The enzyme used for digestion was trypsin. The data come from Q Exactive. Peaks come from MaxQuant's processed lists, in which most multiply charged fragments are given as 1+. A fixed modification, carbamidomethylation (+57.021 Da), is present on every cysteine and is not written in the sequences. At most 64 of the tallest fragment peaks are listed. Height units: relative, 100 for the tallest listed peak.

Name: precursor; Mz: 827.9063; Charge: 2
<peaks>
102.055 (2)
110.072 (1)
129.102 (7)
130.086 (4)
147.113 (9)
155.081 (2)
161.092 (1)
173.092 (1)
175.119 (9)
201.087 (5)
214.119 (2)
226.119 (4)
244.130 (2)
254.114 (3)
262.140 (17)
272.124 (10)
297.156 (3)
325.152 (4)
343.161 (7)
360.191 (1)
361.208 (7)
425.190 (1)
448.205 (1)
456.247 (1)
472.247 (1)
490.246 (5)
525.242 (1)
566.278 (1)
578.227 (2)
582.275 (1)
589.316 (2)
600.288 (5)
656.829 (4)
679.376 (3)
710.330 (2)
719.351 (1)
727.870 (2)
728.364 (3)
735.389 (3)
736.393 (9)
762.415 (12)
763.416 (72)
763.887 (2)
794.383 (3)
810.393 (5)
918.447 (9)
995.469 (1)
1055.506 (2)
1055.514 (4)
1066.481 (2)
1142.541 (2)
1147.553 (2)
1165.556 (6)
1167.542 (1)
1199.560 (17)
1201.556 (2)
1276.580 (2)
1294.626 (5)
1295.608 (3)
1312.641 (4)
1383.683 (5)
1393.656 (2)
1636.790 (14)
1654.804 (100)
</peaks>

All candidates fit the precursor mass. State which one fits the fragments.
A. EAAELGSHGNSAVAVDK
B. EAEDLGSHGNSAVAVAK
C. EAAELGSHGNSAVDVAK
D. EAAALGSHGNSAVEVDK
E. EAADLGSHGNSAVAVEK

EAAALGSHGNSAVEVDK, option D. How many b and y ions match? 9 for A, 3 for B, 5 for C, 24 for D and 5 for E.

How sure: 0.99
Marked peaks: 102.055 is a1 | 110.072 is imm(H) | 129.102 is y1-18 | 130.086 is y1-17 | 147.113 is y1 | 173.092 is a2 | 201.087 is b2 | 214.119 is int AAA | 244.130 is a3 | 254.114 is b3-18 | 262.140 is y2 | 272.124 is b3 | 325.152 is b4-18 | 343.161 is b4 | 361.208 is y3 | 456.247 is b5 | 472.247 is y4-18 | 490.246 is y4 | 525.242 is b12-17(2+) | 589.316 is y5 | 600.288 is b7 | 656.829 is y13(2+) | 719.351 is b8-18 | 727.870 is y15(2+) | 794.383 is b9 | 918.447 is y9 | 995.469 is b11 | 1055.514 is y10 | 1066.481 is b12 | 1142.541 is y11 | 1147.553 is b13-18 | 1165.556 is b13 | 1199.560 is y12 | 1276.580 is b14-18 | 1294.626 is b14 | 1295.608 is y13-17 | 1312.641 is y13 | 1383.683 is y14 | 1393.656 is b15 | 1654.804 is precursor